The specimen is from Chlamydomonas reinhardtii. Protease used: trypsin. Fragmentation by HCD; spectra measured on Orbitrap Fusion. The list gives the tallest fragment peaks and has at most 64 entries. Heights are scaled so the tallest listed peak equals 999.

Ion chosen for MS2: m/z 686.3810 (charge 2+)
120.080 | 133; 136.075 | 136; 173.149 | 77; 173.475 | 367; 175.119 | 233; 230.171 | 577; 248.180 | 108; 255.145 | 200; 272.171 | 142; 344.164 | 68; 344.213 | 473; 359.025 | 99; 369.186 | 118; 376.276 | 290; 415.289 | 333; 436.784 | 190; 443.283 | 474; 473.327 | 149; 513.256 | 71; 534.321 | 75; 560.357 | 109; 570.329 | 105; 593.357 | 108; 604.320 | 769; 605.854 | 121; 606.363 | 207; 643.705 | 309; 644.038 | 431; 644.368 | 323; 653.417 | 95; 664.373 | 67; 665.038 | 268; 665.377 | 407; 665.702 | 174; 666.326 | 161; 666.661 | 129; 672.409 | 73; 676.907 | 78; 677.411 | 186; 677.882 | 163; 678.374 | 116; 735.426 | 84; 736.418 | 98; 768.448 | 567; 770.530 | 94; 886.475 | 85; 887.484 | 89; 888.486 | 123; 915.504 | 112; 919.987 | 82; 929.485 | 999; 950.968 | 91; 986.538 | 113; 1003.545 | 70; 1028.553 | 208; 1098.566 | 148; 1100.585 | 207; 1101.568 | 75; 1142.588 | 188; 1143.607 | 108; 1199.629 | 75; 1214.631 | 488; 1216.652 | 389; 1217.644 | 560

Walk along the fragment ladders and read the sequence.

In neutral form, the 2+ precursor at m/z 686.3810 has a mass of 1370.747 Da.

Beginning at water plus a proton (19.018), read the y ions from the C-terminus:
y1 175.119: +156.101 = R
y2 272.171: +97.052 = P
y? 604.320: +332.149 = a gap, left open
y? 929.485: +325.165 = a gap, left open
y? 1028.553: +99.068 = V
Last y ion to whole peptide (MH+): 343.20 = N with the terminal +229.16

b ions read from the N-terminal end; the starting point is a proton (1.007):
b1 344.213: +343.206 = N with the terminal +229.16
b2 443.283: +99.070 = V
b4 653.417: +210.134 = a gap that fits L/I + P (order open)
b5 768.448: +115.031 = D
b6 915.504: +147.056 = F
b7 986.538: +71.034 = A
b8 1100.585: +114.047 = N
From the end of the b ladder to the whole peptide (MH+, less water): 253.16 = a gap that fits P + R (order open)

These singly charged ions give only part of the sequence: (+229.16)-NV<gap 210.134>DFANPR.

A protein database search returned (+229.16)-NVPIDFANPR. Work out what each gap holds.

PI accounts for the 210.134 gap (calc. 210.137).
Calculated mass 1370.751 Da; observed 1370.747 Da.

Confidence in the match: almost certain
Matched peaks: 120.08 immonium F; 175.12 y1+; 230.17 whole tag; 255.15 y2-NH3+; 272.17 y2+; 344.21 b1+; 369.19 y3-NH3+; 415.29 a2+; 443.28 b2+; 604.32 y5+; 653.42 b4+; 768.45 b5+; 915.50 b6+; 929.49 y8+; 986.54 b7+; 1028.55 y9+; 1100.59 b8+